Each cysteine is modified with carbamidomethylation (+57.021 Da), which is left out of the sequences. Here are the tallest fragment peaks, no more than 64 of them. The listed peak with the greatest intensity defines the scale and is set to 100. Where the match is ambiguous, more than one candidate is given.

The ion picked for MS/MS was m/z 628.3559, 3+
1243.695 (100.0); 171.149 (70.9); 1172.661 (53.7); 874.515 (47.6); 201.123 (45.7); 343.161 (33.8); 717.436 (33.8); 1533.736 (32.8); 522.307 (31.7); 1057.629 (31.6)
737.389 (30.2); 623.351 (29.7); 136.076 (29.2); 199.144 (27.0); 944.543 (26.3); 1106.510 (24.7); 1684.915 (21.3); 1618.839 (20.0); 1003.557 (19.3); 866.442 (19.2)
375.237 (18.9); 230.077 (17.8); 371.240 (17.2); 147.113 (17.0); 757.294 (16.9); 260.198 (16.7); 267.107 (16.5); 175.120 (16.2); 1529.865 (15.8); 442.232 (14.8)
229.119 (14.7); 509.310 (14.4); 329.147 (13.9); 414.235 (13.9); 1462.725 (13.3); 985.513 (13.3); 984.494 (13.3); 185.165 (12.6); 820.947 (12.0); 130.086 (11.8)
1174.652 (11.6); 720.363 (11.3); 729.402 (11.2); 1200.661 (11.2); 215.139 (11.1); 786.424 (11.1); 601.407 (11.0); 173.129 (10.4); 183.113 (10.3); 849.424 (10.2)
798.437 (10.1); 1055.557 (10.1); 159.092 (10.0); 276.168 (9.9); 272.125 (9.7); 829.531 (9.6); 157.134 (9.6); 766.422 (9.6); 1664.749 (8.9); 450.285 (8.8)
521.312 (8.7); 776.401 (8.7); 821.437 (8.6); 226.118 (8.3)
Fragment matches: 130.086 y1-NH3, 147.113 y1, 171.149 a2, 199.144 b2, 260.198 y2, 329.147 internal DNV, 343.161 internal LDN, 442.232 internal VLDN, 601.407 y5, 623.351 b6-NH3, 786.424 y14++, 944.543 y8, 1057.629 y9, 1172.661 y10, 1243.695 y11, 1684.915 y15
Top candidate: VVLDNVADLDDINKVIK
Conf.: 99%
Also possible: none
PTMs: none | Calculated mass: 1882.0411 Da | Error: +2.5 ppm | Bond coverage: 9 of 16 | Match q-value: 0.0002 | From protein: Acyl-coenzyme A oxidase (POX1-3, Q5AJD9) | Residues the ladder does not order: D4-V6, D10-I12, N13-V15

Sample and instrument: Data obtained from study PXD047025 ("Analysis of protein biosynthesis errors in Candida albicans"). Sample species: Candida albicans. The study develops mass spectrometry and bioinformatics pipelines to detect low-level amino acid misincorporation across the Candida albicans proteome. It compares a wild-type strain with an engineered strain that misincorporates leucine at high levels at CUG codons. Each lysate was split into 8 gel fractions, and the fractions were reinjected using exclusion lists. The sample: strain: T0; genotype: wild type; material: cells; medium: YPD; time: exponential phase (OD 1.0-1.5). Proteolysis was carried out with trypsin. The instrument used was Q Exactive.